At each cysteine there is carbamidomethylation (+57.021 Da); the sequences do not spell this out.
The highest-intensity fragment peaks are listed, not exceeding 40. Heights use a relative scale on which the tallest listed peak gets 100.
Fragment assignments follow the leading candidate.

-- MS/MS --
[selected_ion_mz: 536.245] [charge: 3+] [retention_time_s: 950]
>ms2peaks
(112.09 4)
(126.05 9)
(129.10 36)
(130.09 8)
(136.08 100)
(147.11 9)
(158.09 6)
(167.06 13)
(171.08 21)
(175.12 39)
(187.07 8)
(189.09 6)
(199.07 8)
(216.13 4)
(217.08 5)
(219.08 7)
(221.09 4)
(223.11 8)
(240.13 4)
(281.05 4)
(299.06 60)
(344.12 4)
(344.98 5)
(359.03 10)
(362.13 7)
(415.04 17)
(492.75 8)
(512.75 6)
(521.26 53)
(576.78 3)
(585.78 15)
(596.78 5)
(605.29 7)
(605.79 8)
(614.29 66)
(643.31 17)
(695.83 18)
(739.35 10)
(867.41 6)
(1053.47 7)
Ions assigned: immonium R-NH3 at 112.09 | immonium Y at 136.08 | y1-NH3+ at 158.09 | y1+ at 175.12 | internal GE at 187.07 | a2+ at 189.09 | b2-H2O+ at 199.07 | b2+ at 217.08 | internal YG at 221.09 | b3-H2O+ at 362.13 | y9++ at 492.75 | y10-NH3++ at 512.75 | y10++ at 521.26 | y11-H2O++ at 576.78 | y11++ at 585.78 | y12-H2O++ at 605.29 | y12-H2O++ iso1 at 605.79 | y12++ at 614.29 | y6+ at 643.31 | y13++ at 695.83 | y14++ at 739.35
Peptide call: ESYGEGGQRGPAQDR (confidence 99%)
Modifications: none; Formula: C64H99N23O26; Calculated mass: 1605.7132 Da; Matched intensity: 63%; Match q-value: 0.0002

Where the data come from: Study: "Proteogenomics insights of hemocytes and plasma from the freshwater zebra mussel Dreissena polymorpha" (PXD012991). Source species: Dreissena polymorpha. Proteins run briefly into SDS-PAGE, excised as a single band, trypsin digested; peptides analysed by LC-MS/MS on a Q Exactive HF. Protease for the digest: trypsin.